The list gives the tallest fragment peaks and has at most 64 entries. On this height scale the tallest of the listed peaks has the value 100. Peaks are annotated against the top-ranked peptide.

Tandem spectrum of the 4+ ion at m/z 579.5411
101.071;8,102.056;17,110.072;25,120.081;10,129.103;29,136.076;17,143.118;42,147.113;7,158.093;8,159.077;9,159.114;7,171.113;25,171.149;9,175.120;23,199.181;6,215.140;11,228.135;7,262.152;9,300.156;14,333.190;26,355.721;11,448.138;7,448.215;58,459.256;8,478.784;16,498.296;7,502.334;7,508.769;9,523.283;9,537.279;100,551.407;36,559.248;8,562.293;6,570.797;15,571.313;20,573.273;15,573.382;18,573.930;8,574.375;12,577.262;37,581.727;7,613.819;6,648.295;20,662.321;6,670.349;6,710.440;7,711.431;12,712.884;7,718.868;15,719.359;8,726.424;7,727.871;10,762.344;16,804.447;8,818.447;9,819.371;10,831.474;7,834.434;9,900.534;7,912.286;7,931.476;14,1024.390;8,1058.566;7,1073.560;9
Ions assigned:
ion	m/z
y(1) +R	175.120
y(2) +S	262.152
y(3) +A	333.190
y(4) +D	448.215
y(5) +E	577.262
y(6) +A	648.295
y(7) +N	762.344
b(2) +AV	171.113
b(3) +E	300.156
b(13)^2	727.871
b(15)^2 +VN	834.434
y(1)-NH3	158.093
y(5)-H2O	559.248
b(10)-H2O	1073.560
b(10)-H2O^2	537.279
b(13)-H2O^2	718.868
b(13)-NH3^2	719.359
a(2)	143.118
internal-AS	159.077
imm E	102.056
imm F	120.081
imm Y	136.076
Potential peptides:
1. AVEFAKKEGMYISVNAEDASR | 99%
Mods: none
Molecular formula: C100H159N27O34S
Calculated mass: 2314.1263 Da
Precursor mass error: +3.9 ppm
Intensity explained: 52%
Bond coverage: 10 of 20
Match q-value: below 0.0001

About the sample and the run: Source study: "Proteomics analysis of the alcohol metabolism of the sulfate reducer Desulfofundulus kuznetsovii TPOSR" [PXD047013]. Sampled organism(s): Desulfofundulus sp. TPOSR. Experimental condition: strain: TPOSR (DSM 110707); genome: GCF_011393055.1; material: cells; treatment: lactate (20 mM) as electron donor; time: mid-exponential phase. The peptides come from proteins digested with trypsin. Note that the data were acquired on Orbitrap Exploris 480 with HCD fragmentation.